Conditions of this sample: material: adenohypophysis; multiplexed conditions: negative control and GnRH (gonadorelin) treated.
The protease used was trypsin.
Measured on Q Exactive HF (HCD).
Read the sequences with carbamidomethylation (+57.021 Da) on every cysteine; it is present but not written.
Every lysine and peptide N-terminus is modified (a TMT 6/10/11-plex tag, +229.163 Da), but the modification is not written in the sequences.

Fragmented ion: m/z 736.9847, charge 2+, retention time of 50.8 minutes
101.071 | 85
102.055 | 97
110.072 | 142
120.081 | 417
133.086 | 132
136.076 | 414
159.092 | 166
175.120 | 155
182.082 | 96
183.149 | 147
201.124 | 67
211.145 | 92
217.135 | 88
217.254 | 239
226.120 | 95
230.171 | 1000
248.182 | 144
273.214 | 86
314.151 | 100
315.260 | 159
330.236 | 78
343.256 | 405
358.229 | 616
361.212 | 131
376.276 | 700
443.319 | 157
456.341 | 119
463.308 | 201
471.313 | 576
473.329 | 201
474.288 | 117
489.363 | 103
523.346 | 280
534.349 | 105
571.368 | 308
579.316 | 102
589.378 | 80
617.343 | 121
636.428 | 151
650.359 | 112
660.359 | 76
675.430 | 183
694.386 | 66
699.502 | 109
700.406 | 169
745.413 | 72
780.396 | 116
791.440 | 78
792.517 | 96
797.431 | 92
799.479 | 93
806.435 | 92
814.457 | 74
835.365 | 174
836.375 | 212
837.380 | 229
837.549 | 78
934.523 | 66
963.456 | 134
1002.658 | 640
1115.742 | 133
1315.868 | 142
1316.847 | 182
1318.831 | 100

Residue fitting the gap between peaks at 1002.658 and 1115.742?
The difference is 113.084, which corresponds to leucine or isoleucine (L/I), residue mass 113.084.

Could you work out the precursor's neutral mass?
With 1.00728 as the proton mass, (m/z − 1.00728) × 2 = 1471.955 Da.

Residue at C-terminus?
The residue is lysine (K).

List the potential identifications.
QLPLGVIFK
Posterior probability: 99%

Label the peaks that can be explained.
  101.07 Imm-Q
  120.08 Imm-F
  230.17 cleaved tag
  330.24 a1
  358.23 b1
  376.28 y1
  443.32 a2
  471.31 b2
  523.35 y2
  636.43 y3
  792.52 y5
  837.55 b6
  1002.66 y7
  1115.74 y8

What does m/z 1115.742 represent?
The peak at m/z 1115.742 is assigned to y8, which represents the last 8 residues (LPLGVIFK), charge 1+.